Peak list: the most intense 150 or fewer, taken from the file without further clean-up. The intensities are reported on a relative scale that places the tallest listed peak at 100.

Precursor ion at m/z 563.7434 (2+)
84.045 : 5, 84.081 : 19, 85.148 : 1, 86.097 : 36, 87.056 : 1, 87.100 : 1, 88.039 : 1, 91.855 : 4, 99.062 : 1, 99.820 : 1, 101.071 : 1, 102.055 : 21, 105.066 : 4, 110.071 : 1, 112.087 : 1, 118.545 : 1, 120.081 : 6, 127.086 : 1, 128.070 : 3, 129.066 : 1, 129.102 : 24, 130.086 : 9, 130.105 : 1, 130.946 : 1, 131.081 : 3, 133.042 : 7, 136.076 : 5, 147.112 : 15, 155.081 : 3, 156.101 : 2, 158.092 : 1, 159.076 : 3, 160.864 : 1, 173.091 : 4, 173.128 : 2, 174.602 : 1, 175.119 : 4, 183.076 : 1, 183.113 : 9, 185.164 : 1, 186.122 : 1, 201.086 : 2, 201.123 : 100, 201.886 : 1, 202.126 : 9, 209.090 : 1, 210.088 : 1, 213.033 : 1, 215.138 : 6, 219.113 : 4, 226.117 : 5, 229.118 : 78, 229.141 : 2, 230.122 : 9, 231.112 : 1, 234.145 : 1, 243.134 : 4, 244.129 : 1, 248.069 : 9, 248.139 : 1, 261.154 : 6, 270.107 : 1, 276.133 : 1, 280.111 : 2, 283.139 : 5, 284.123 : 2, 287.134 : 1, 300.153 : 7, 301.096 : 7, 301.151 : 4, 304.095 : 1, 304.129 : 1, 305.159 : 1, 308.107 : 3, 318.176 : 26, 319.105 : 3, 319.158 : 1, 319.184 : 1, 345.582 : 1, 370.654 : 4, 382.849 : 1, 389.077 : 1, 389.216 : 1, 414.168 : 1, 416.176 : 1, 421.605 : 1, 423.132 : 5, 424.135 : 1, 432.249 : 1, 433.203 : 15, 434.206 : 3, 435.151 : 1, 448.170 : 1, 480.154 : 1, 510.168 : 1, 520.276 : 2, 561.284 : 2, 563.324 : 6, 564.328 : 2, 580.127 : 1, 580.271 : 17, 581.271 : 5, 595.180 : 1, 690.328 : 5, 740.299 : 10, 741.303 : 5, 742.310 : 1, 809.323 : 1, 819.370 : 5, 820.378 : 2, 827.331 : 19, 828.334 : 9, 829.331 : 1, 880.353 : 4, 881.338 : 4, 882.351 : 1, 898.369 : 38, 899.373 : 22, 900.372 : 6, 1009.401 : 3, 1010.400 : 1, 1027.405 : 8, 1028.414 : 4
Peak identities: y1 (147.112); y2 (261.154); y3 (318.176); y4 (433.203); y5 (580.271); y6 (740.299); y6^2 (370.654); y7 (827.331); y7^2 (414.168); y8 (898.369); y9 (1027.405); b2 (229.118); b3 (300.153); y1-18 (129.102); y1-17 (130.086); y2-17 (244.129); y3-17 (301.151); y4-17 (416.176); y8-18 (880.353); y8-17 (881.338); y9-18 (1009.401); a2 (201.123); internal AS-28 (131.081); internal AS (159.076); internal EA-28 (173.091); internal EA-18 (183.076); internal EA (201.086); internal SC[+57.0215] (248.069); internal C[+57.0215]F-28 (280.111); internal ASC[+57.0215]-18 (301.096); internal C[+57.0215]F (308.107); internal ASC[+57.0215] (319.105); internal C[+57.0215]FD (423.132); internal C[+57.0215]FDG (480.154); immonium E-18 (84.045); immonium K-17 (84.081); immonium N (87.056); immonium D (88.039); immonium E (102.055); immonium F (120.081); immonium C(cam) (133.042); y1-18 M+1 (130.105); a2 M+1 (202.126); b2 M+1 (230.122); internal C[+57.0215]FD M+1 (424.135); y4 M+1 (434.206); y5 M+1 (581.271); y6 M+1 (741.303); y6 M+2 (742.310); y7 M+1 (828.334); y7 M+2 (829.331); y8 M+1 (899.373); y8 M+2 (900.372); y9-18 M+1 (1010.400); y9 M+1 (1028.414)
Best hit: VEASC[+57.0215]FDGNK (prob. 0.99)
Modified residues: carbamidomethylation on C5
Elemental formula: C46H71N13O18S
Calculated monoisotopic mass: 1125.4761 Da
Share of listed intensity explained: 77%
Bonds covered: 9 of 9
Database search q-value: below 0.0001
Protein match: Eukaryotic translation initiation factor 1A (TIF11, P38912)
Stretches of unproven order: none

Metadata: The sample derives from Saccharomyces cerevisiae. The sample: strain: S288c (ATCC 204508); material: tryptic digest of whole cells with spiked-in protein digests; spike-in mixture: sample 1. Digestion protease: trypsin. The spectra come from Q Exactive, and fragmentation was by HCD.